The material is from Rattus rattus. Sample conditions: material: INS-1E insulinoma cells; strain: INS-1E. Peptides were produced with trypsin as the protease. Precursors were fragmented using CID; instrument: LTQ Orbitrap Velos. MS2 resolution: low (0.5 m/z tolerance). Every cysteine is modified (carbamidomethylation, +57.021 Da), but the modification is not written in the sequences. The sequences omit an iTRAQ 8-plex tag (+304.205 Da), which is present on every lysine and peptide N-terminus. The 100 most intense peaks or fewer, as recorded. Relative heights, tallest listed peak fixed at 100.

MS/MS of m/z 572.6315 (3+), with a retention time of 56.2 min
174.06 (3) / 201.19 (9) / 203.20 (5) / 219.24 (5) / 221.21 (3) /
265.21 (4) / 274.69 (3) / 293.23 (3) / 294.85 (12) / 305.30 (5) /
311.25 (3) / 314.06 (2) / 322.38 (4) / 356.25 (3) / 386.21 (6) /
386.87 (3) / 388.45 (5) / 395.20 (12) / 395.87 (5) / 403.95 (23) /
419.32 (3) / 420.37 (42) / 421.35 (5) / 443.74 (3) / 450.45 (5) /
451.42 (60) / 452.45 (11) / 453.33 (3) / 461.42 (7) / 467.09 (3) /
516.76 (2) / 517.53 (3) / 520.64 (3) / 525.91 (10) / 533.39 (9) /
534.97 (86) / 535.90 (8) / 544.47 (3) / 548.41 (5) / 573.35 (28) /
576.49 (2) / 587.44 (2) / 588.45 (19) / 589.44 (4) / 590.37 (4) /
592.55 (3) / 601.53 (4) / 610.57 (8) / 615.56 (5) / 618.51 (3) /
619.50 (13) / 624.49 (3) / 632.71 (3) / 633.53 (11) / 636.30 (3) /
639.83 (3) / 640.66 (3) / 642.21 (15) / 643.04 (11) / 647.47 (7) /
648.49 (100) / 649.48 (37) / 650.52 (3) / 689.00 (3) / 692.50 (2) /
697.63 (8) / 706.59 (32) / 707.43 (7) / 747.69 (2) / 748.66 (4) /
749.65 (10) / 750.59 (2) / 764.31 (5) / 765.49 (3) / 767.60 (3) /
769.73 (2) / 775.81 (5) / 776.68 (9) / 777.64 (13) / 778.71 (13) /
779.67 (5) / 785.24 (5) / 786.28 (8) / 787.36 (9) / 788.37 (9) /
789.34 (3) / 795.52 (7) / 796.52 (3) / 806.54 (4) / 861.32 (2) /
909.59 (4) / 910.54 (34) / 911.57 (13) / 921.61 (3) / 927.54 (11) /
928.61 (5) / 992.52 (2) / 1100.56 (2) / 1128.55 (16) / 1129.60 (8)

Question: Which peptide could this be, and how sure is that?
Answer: DLDFDW[Dioxidation]HK
Confidence: 0.90
Lower-ranked matches: n/a

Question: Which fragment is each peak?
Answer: 648.49 is b3, 534.97 is y5++, 451.42 is y1, 420.37 is b1, 649.48 is b3 isotope, 910.54 is b5, 403.95 is y3++, 588.45 is y2, 1128.55 is b6, 911.57 is b5 isotope, 294.85 is y2++, 633.53 is b7++, 452.45 is y1 isotope, 525.91 is y5-H2O++, 533.39 is b2, 1129.60 is b6 isotope, 461.42 is y4++, 795.52 is b4, 421.35 is b1 isotope, 589.44 is y2 isotope, 806.54 is y3, 921.61 is y4, 796.52 is b4 isotope